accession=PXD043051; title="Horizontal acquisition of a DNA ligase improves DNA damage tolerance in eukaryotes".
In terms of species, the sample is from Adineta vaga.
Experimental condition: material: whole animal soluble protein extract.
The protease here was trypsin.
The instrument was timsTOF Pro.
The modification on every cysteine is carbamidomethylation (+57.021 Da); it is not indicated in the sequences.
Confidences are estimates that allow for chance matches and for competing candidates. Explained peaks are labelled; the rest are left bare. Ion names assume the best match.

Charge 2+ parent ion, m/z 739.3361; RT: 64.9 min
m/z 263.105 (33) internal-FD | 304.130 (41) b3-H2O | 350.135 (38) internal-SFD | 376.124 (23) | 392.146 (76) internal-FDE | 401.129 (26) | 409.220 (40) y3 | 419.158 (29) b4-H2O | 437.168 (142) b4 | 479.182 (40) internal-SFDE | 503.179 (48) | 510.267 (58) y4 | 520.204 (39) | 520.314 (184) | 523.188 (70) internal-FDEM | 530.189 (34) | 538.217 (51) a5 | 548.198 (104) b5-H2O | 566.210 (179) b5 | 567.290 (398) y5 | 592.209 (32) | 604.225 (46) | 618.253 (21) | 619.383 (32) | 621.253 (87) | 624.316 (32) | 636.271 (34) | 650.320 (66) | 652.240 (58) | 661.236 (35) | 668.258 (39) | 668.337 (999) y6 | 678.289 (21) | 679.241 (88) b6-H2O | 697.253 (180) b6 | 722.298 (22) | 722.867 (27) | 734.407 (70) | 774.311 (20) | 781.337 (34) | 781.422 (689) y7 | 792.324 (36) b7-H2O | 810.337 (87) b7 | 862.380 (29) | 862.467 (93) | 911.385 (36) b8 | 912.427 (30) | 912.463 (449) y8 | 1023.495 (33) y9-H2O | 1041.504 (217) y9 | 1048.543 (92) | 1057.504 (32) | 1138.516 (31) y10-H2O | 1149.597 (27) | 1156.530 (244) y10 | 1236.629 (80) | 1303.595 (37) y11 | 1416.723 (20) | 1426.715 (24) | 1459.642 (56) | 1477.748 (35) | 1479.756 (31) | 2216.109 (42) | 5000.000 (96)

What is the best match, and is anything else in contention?
SSFDEMITGTSFR [very strong, 99%]

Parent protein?
Transketolase-like pyrimidine-binding domain-containing protein (XAT740_LOCUS37708, A0A815QP96, Adineta ricciae), residues 174 to 186.

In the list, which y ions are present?
y3, y4, y5, y6, y7, y8, y9, y10 and y11.